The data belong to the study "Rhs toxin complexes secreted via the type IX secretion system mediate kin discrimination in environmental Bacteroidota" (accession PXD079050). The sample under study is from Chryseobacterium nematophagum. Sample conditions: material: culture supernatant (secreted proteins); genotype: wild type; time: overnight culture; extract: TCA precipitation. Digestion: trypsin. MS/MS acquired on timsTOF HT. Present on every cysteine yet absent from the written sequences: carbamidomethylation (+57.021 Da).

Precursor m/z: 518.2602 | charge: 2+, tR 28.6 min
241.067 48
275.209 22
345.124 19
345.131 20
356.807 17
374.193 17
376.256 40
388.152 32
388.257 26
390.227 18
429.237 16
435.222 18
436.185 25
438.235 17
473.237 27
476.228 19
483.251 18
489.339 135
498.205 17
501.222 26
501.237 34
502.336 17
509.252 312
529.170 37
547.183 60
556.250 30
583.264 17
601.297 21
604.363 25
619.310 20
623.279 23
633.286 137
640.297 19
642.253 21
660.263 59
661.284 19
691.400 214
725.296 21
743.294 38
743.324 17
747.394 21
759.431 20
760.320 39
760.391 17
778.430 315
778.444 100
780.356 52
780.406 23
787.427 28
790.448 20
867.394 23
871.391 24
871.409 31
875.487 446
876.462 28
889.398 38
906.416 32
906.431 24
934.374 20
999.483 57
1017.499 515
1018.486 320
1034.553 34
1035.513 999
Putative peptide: CPSSDITKK - 0.99
Theoretical neutral mass: 1034.5066 Da; Error: -0.8 ppm; Bond coverage: 8 of 8; Order not shown by the fragments: none
Fragment ions:
275.209 → y2
376.256 → y3
489.339 → y4
604.363 → y5
691.400 → y6
778.430 → y7
875.487 → y8
345.124 → b3
547.183 → b5
660.263 → b6
889.398 → b8
429.237 → y8-18(2+)
529.170 → b5-18
642.253 → b6-18
743.294 → b7-18
871.391 → b8-18
509.252 → precursor-18(2+)
1035.513 → precursor